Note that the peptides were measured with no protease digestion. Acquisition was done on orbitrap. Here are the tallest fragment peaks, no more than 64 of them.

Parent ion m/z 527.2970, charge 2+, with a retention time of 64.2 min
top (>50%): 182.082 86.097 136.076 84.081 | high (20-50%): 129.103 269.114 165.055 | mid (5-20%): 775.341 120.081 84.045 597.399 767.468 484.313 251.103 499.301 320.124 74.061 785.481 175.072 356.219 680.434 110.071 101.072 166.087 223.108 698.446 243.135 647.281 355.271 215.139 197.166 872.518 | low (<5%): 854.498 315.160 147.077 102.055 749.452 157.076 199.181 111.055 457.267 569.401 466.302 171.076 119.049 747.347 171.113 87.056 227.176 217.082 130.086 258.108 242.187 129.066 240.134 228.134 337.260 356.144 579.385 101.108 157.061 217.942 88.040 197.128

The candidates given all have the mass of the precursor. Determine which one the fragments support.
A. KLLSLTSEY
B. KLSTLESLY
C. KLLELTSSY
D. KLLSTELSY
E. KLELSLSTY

KLLELTSSY, candidate C.

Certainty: 99%
Explained peaks:
| m/z | ion |
|---|---|
| 182.082 | y1 |
| 269.114 | y2 |
| 356.144 | y3 |
| 242.187 | b2 |
| 355.271 | b3 |
| 484.313 | b4 |
| 597.399 | b5 |
| 698.446 | b6 |
| 785.481 | b7 |
| 872.518 | b8 |
| 251.103 | y2-18 |
| 337.260 | b3-18 |
| 466.302 | b4-18 |
| 579.385 | b5-18 |
| 680.434 | b6-18 |
| 767.468 | b7-18 |
| 854.498 | b8-18 |
| 101.108 | a1 |
| 569.401 | a5 |
| 147.077 | int. SS-28 |
| 157.061 | int. SS-18 |
| 175.072 | int. SS |
| 197.128 | int. LT-18 |
| 199.181 | int. LL-28 |
| 215.139 | int. LT |
| 227.176 | int. LL |
| 243.135 | int. LE |
| 356.219 | int. LLE |
| 457.267 | int. LELT |
| 74.061 | T immonium |
| 84.045 | E-18 immonium |
| 84.081 | K-17 immonium |
| 86.097 | L/I immonium |
| 102.055 | E immonium |
| 136.076 | Y immonium |